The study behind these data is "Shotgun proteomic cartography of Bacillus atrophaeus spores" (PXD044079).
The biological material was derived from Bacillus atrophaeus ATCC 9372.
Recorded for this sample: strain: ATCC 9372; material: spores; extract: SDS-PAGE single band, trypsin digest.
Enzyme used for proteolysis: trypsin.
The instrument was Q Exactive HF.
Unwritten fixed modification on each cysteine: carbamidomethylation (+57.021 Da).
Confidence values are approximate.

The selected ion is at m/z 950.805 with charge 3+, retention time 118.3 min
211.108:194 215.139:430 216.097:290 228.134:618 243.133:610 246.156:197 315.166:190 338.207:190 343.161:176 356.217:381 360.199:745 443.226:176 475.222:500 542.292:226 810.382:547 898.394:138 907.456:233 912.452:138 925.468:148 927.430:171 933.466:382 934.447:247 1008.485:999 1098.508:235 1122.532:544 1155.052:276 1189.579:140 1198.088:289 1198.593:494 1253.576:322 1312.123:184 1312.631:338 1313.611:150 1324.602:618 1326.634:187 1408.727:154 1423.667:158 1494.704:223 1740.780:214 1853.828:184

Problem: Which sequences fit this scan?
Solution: VQTNVLNDIIMDAVAMNPTPTHN[Deamidated]GQR 0.98

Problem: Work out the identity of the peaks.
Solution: {"b2-NH3": 211.108, "internal TN": 216.097, "b2": 228.134, "internal TNV": 315.166, "internal LND": 343.161, "y3": 360.199, "b4": 443.226, "y4": 475.222, "b5": 542.292, "y7": 810.382, "y17^2+": 927.430, "y9": 1008.485, "y20^2+": 1098.508, "y10": 1122.532, "y21^2+": 1155.052, "y11": 1253.576, "y24^2+": 1312.123, "y24^2+ isotope": 1312.631, "y12": 1324.602, "y13": 1423.667, "y14": 1494.704, "y16": 1740.780, "y17": 1853.828}

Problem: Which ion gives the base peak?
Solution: The signal at m/z 1008.485 corresponds to y9, namely the last 9 residues (PTPTHNGQR), charge 1+.

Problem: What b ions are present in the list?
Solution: b2, b4 and b5.

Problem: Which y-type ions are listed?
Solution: y3, y4, y7, y9, y10, y11, y12, y13, y14, y16, y17, y20, y21 and y24.